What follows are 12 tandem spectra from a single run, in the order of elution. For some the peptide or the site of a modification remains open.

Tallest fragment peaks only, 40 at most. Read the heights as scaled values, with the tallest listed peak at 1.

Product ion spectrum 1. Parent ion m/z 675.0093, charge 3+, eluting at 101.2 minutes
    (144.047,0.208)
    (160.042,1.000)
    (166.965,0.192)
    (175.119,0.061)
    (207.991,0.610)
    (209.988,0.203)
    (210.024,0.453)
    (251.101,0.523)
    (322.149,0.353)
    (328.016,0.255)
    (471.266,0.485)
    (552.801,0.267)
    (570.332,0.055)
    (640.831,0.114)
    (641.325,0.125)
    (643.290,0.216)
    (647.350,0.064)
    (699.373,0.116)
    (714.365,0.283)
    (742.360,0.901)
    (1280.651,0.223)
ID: RSDFHVPLNEQEVPAQR via the M+1 peak (prob. 90%)
Neutral mass: 2022.006 Da (M+1 peak)
Order taken from the database: R1-H5, P7-Q11, P14-Q16
Assignments:
175.119: y1
322.149: b5++
471.266: y4
570.332: y5
640.831: y11++
643.290: b5
699.373: y6
714.365: a6
742.360: b6
1280.651: y11

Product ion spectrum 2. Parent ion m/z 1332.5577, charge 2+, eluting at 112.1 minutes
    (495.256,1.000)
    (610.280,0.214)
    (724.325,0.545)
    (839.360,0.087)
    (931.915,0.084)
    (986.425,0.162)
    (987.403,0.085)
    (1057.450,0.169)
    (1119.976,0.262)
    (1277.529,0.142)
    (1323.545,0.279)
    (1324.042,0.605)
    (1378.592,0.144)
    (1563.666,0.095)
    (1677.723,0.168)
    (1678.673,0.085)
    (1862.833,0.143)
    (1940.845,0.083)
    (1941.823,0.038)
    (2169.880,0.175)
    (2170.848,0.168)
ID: YFDSSSDGKNGQTGYAFDNN(+0.98)GGYAK (prob. 98%)
Neutral mass: 2663.101 Da
Order taken from the database: Y1-D3, S4-D7, G8-K9, G11-Q12, G14-Y15, G21-K25
Assignments:
495.256: y5
610.280: y6
724.325: y7
839.360: y8
931.915: y18++
986.425: y9
987.403: b9
1057.450: y10
1119.976: y22++
1277.529: y12
1323.545: precursor-H2O++
1324.042: precursor-NH3++
1378.592: y13
1563.666: y15
1677.723: y16
1678.673: b16
1862.833: y18
2169.880: b20

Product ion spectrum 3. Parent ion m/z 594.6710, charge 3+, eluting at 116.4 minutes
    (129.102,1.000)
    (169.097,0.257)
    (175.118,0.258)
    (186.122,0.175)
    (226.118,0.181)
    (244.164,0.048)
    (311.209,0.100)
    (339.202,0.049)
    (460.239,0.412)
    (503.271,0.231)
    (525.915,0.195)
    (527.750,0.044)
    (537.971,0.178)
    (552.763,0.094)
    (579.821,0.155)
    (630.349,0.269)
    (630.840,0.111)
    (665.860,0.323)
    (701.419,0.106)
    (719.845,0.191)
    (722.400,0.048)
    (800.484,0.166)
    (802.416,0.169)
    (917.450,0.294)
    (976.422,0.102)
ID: LGPALATGN(+0.98)SVVLKPSEK (prob. 85%)
Neutral mass: 1780.991 Da
Order taken from the database: L1-G2, P3-A4, G8-V11, L13-K14, P15-K18
Assignments:
129.102: y1-H2O
226.118: int(GPA)
311.209: a4
339.202: b4
460.239: y4
537.971: y16+++
579.821: y11++
630.349: y12++
665.860: y13++
701.419: y6
722.400: y14++
800.484: y7

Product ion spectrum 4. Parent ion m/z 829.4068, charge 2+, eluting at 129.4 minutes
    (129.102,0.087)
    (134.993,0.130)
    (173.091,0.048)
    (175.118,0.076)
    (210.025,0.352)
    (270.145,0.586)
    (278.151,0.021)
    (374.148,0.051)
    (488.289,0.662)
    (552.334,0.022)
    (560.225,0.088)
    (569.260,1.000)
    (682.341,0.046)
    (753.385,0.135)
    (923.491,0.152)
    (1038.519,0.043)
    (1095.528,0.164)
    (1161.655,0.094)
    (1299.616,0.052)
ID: LGSTGFGN(+0.98)GIAIPHC(+57.02)R (prob. 98%)
Neutral mass: 1656.799 Da
Order taken from the database: L1-T4, G5-F6, G9-I10, P13-C15
Assignments:
175.118: y1
569.260: y4
682.341: y5
753.385: y6
923.491: y8
1038.519: y9
1095.528: y10
1299.616: y12

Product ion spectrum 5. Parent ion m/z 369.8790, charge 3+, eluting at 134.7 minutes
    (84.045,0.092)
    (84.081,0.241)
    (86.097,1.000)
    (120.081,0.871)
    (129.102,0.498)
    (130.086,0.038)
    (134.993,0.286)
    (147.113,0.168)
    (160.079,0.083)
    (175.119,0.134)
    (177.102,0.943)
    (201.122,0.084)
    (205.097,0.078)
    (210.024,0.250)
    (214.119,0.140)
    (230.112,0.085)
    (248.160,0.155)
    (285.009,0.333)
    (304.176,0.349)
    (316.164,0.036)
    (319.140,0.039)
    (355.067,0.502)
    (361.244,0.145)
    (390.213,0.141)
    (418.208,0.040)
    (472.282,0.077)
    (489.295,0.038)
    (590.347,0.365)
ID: GFGGVVTQLTK via the M+1 peak (prob. 99%)
Neutral mass: 1106.615 Da (M+1 peak)
Order taken from the database: G1-F2, T7-Q8
Assignments:
84.045: immonium Q-NH3
84.081: immonium K-NH3
86.097: immonium L/I
120.081: immonium F
129.102: y1-H2O
130.086: y1-NH3
147.113: y1
177.102: a2
201.122: int(VT)
205.097: b2
214.119: int(GGV)
230.112: int(TQ)
248.160: y2
319.140: b4
361.244: y3
390.213: a5
418.208: b5
590.347: y5

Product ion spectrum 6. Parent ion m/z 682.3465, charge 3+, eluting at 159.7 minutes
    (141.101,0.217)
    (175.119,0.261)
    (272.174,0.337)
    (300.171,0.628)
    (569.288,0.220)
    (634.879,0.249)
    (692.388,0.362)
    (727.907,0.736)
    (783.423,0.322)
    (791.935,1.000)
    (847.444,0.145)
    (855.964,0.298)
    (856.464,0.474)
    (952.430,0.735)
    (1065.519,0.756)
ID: SDMQQADALRGGLQGLVER via the M+1 peak (prob. 90%)
Neutral mass: 2044.018 Da (M+1 peak)
Order taken from the database: S1-M3, A8-E18
Assignments:
175.119: y1
634.879: y12++
692.388: y13++
727.907: y14++
783.423: y15-NH3++
791.935: y15++
847.444: y16-NH3++
855.964: y16++
856.464: y16++ isotope

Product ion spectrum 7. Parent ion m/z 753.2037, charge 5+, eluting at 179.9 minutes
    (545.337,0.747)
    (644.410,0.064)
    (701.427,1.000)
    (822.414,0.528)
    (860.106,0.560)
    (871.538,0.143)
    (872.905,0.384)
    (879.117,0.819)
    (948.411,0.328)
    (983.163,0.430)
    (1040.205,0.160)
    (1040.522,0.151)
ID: LREGEFREVC(+57.02)PGQADPSRPALVIGPGTGLGVGSLLR via the M+1 peak (prob. 90%)
Neutral mass: 3760.982 Da (M+1 peak)
Order taken from the database: L1-D15, P16-V22, P25-T27, G32-R36
Assignments:
545.337: y5
644.410: y6
701.427: y7
822.414: b22+++
860.106: b23+++
871.538: y9
872.905: b15++
879.117: b24+++
983.163: b28+++

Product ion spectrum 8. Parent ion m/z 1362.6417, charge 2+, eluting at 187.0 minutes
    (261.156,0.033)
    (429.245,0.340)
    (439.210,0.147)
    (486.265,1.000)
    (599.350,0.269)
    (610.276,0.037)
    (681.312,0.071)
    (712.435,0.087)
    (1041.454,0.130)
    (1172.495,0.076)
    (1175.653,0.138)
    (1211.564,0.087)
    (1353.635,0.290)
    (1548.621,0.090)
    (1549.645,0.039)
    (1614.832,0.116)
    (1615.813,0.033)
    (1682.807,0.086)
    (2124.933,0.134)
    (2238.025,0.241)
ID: MGIHGNATC(+57.02)VMNFDAATGYLIGPANK via the M+1 peak (prob. 90%)
Neutral mass: 2723.269 Da (M+1 peak)
Order taken from the database: M1-I3, G5-N6, T8-V10, N12-D14, A15-Y19, P23-A24, N25-K26
Assignments:
261.156: y2
429.245: y4
439.210: b4
486.265: y5
599.350: y6
610.276: b6
681.312: b7
712.435: y7
1041.454: b10
1172.495: b11
1175.653: y12
1211.564: y23++
1353.635: precursor-NH3++
1548.621: b14
1682.807: y16
2124.933: b20
2238.025: b21

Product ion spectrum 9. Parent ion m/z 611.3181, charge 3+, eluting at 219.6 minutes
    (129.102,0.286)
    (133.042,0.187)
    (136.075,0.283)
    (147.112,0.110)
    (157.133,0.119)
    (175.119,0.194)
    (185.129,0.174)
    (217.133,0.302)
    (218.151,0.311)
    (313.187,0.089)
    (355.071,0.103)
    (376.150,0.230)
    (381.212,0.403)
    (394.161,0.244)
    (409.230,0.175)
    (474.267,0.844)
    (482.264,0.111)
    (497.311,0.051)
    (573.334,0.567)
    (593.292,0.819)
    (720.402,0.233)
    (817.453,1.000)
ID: ALAQLLDEC(+57.02)PFVGLER via the M+1 peak (prob. 90%)
Neutral mass: 1830.932 Da (M+1 peak)
Order taken from the database: A1-L2, A3-L5, L6-C9, G13-E15
Assignments:
133.042: immonium C(cam)
157.133: a2
175.119: y1
185.129: b2
313.187: int(LAQ)
409.230: y7++
474.267: y4
497.311: b5
573.334: y5
720.402: y6
817.453: y7

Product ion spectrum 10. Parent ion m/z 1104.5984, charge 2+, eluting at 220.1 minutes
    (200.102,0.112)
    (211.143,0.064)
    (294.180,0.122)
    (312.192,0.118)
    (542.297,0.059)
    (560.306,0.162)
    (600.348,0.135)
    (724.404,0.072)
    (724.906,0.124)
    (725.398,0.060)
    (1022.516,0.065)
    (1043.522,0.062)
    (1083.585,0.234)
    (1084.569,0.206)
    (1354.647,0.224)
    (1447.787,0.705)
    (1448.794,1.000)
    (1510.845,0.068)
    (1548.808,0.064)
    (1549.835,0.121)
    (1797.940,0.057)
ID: AQPLTFTPPAVPESGLPWGLK via the M+2 peak (prob. 60%)
Neutral mass: 2207.182 Da (M+2 peak)
Assignments:
200.102: b2
294.180: int(PLT-H2O)
312.192: int(PLT)
542.297: y10++
560.306: int(PLTFT)
600.348: y5
724.404: y14++
724.906: y14++ isotope
1083.585: y10
1447.787: y14
1448.794: y14 isotope

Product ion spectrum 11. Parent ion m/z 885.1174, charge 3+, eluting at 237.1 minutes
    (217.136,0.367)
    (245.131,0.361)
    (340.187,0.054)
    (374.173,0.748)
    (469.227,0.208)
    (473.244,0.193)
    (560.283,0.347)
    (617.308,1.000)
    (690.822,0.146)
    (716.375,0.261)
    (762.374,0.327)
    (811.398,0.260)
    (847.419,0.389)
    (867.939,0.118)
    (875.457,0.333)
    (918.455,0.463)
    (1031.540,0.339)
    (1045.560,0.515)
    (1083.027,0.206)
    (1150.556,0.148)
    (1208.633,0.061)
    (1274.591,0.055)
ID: MIEVPEIEPIEEGGVIAMVGPAGMGK (prob. 85%)
Neutral mass: 2652.330 Da
Order taken from the database: M1-I2, P5-V15, P21-K26
Assignments:
217.136: a2
245.131: b2
340.187: int(PEI)
374.173: b3
469.227: int(PEIE)
473.244: b4
560.283: y6
617.308: y7
716.375: y8
847.419: y9
918.455: y10
1031.540: y11

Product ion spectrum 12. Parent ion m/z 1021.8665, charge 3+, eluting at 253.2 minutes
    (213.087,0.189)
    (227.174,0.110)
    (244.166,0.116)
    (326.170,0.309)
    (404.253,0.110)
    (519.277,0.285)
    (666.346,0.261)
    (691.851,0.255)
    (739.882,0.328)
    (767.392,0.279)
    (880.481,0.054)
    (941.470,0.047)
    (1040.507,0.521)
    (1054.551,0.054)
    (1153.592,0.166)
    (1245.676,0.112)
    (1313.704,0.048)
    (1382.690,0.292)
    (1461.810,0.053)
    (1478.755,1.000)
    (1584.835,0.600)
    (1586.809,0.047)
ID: ILYDEAVHISTASLAPDLLC(+57.02)LTFN(+0.98)GLSK via the M+1 peak (prob. 90%)
Neutral mass: 3062.578 Da (M+1 peak)
Order taken from the database: Y3-H8, S10-A15, P16-L18, G25-K28
Assignments:
213.087: int(PD)
227.174: b2
326.170: int(PDL)
404.253: y4
519.277: y5
666.346: y6
691.851: b13-H2O++
739.882: y13++
767.392: y7
880.481: y8
941.470: b8
1040.507: y9
1054.551: b9
1153.592: y10
1382.690: b13-H2O
1478.755: y13
1584.835: b15

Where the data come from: The origin of the sample is Pseudomonas putida KT2440. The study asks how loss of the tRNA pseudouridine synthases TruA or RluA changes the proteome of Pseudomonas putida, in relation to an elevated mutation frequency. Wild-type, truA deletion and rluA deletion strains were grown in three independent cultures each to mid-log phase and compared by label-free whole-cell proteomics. Digestion of the proteins employed trypsin. Instrument = LTQ Orbitrap XL.